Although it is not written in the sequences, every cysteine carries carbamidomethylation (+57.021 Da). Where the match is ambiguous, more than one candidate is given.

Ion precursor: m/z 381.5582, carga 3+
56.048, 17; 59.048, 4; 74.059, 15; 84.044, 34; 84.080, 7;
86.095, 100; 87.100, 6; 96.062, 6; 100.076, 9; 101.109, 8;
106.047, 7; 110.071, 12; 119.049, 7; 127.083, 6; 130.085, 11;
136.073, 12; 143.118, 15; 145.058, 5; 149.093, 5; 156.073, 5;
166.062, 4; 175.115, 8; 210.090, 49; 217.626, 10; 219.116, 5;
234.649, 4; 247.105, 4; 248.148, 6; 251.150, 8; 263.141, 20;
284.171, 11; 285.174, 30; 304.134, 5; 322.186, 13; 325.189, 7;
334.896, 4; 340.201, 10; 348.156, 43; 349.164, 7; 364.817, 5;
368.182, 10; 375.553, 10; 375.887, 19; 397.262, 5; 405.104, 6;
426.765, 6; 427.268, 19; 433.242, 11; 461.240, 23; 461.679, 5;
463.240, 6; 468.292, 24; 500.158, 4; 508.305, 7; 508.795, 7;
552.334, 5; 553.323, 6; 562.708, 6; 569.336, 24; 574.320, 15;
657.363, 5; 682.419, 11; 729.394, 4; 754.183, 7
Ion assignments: 284.171 y2 +HK, 397.262 y3 +I, 468.292 y4 +A, 234.649 y4^2, 569.336 y5 +T, 285.174 y5^2, 682.419 y6 +L, 426.765 y8^2 +GI, 508.305 y9^2 +Y, 348.156 b3 +[Delta:H(2)C(2)]-TYG, 461.240 b4 +I, 574.320 b5 +L, 130.085 y1-NH3, 657.363 b6-H2O, 100.076 a1, 263.141 a2, 433.242 a4, 375.553 p-H2O^3, 375.887 p-NH3^3, 251.150 int IH, 322.186 int AIH, 74.059 imm T, 84.080 imm K-NH3, 86.095 imm L/I, 110.071 imm H, 136.073 imm Y, 87.100 imm L/I 13C
Hits:
  [Delta:H(2)C(2)]-TYGILTAIHK, highly likely, 90%
Theoretical neutral mass: 1141.6495 Da
Precursor mass error: +2.8 ppm
Cleavages seen: 8 of 9
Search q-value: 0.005

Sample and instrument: This one is from Haloferax mediterranei ATCC 33500. Sample conditions: strain: R-4 (ATCC 33500); material: membrane fraction (detergent micelles); genotype: wild type; treatment: anaerobic with 50 mM nitrate (denitrifying); time: 6 days anaerobic incubation; medium: 20% salt water with 0.5% yeast extract; extract: Triton X-100 solubilised membrane proteins; method: reversed-phase peptide LC, positive ESI QTOF, Auto MS/MS. The protease used was trypsin. The spectra were recorded with CID fragmentation.